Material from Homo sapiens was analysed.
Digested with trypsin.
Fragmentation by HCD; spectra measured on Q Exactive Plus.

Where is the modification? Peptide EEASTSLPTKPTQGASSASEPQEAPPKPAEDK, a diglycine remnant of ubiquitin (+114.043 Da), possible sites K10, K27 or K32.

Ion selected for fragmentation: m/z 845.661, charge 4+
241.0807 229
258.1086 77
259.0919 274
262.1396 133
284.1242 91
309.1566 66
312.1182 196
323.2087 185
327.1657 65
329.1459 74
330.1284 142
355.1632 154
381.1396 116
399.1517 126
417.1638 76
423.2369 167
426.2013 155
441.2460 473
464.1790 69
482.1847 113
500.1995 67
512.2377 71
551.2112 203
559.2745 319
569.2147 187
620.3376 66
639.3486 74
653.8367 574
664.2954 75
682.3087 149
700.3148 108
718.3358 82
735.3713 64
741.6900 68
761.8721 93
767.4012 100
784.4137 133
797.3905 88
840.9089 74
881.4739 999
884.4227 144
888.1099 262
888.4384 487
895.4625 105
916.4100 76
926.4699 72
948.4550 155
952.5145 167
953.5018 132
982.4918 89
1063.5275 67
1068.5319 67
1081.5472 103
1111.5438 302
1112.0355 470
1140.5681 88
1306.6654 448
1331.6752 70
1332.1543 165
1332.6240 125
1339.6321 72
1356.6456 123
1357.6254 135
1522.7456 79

Ion evidence (y8++ at 441.2460, y12++ at 653.8367 and y8 at 881.4739) fits K10, not K27. Agreement with y8++ at 441.2460, y12++ at 653.8367 and y8 at 881.4739 is found for K10 but not for K32. It sits on K10: EEASTSLPTK[GG]PTQGASSASEPQEAPPKPAEDK.

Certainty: 99%
Peak labels: 262.1396: y2, 559.2745: y5, 784.4137: y7, 881.4739: y8, 441.2460: y8++, 952.5145: y9, 1081.5472: y10, 1306.6654: y12, 653.8367: y12++, 1522.7456: y14, 761.8721: y14++, 797.3905: y15++, 840.9089: y16++, 884.4227: y17++, 948.4550: y19++, 1111.5438: y22++, 1331.6752: y25++, 888.1099: y25+++, 259.0919: b2, 330.1284: b3, 417.1638: b4, 718.3358: b7, 916.4100: b9, 1356.6456: b12, 767.4012: y7-NH3, 1063.5275: y10-H2O, 241.0807: b2-H2O, 312.1182: b3-H2O, 399.1517: b4-H2O, 500.1995: b5-H2O, 700.3148: b7-H2O, 1140.5681: b10-H2O, 1339.6321: b12-NH3, 888.4384: a9, 258.1086: internal-QE, 309.1566: internal-PTQ-H2O, 323.2087: internal-PPK, 327.1657: internal-PTQ, 329.1459: internal-QEA, 355.1632: internal-EPQ, 426.2013: internal-PQEA, 620.3376: internal-PPKPAE, 639.3486: internal-PTK[GG]PT